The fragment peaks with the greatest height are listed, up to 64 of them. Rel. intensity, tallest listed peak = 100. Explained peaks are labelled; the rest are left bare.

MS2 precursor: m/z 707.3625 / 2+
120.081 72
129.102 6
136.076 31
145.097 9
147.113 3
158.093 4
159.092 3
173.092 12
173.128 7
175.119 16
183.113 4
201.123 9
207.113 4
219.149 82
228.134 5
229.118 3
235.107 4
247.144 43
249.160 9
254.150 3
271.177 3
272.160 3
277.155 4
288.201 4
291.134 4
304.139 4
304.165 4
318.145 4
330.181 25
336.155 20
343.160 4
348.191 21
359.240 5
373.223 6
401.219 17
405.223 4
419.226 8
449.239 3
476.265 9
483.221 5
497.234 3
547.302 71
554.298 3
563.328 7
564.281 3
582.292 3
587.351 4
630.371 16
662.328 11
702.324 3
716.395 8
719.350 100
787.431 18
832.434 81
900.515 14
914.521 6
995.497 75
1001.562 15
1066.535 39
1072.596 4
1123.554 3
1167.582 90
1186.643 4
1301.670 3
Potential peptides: not identified
Precursor neutral mass: 1412.710 Da

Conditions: Enzymatic digestion was performed using trypsin. Acquisition: HCD on Q Exactive HF.